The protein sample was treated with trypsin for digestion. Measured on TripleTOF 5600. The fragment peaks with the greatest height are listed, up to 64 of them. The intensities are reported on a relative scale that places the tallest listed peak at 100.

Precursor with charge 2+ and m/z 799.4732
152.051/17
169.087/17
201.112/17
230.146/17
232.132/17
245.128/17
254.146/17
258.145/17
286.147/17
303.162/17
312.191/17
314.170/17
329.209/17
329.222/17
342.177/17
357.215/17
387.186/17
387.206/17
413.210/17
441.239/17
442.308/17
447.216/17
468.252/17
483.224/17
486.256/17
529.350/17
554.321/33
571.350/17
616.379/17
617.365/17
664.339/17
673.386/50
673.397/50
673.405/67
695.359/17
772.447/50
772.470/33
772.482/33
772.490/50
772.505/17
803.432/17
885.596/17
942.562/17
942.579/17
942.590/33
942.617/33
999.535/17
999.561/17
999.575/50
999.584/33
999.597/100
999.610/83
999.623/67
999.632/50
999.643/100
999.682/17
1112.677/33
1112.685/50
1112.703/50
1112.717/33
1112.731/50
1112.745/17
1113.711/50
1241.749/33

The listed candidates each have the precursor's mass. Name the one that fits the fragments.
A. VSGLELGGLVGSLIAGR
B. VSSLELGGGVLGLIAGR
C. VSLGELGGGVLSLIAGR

Candidate A: VSGLELGGLVGSLIAGR. The number of matched b and y ions is 9 for A, 1 for B and 7 for C.

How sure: confident, 99%
Fragment ions:
y(3)-NH3 286.147
a(4) 329.222
b(4) 357.215
b(5)-H2O 468.252
b(5) 486.256
y(5) 529.350
y(6) 616.379
y(7) 673.397
y(8) 772.470
y(10) 942.579
y(11) 999.597
y(12) 1112.677